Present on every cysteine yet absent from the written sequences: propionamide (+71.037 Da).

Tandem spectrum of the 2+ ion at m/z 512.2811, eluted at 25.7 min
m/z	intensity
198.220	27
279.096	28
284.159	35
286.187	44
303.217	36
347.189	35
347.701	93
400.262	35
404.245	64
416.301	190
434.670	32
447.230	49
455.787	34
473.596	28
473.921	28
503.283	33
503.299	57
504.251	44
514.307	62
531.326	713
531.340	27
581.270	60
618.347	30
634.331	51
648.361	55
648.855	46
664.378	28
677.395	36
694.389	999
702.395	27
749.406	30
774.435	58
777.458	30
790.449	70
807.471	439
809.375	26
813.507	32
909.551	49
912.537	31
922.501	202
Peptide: TDLYDIKR, 0.99
Chemical formula: C45H74N12O15
Monoisotopic mass: 1022.5397 Da
Precursor error: +7.8 ppm
Share of listed intensity explained: 74%
Backbone bonds with an ion: 6 of 7
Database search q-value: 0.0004
Precursor neutral mass: 1022.548 Da
Order not shown by the fragments: K7-R8
Annotated peaks:
| m/z | ion |
|---|---|
| 286.187 | y2-NH3 |
| 303.217 | y2 |
| 347.701 | y5++ |
| 404.245 | y6++ |
| 416.301 | y3 |
| 503.283 | precursor-H2O++ |
| 514.307 | y4-NH3 |
| 531.326 | y4 |
| 694.389 | y5 |
| 790.449 | y6-NH3 |
| 807.471 | y6 |
| 922.501 | y7 |

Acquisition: This sample is of Homo sapiens origin. Conditions of this sample: material: cerebral cortex; clinical group: Alzheimer disease; extract: sarkosyl-insoluble fraction. Digestion enzyme: trypsin. MS instrument: timsTOF Pro.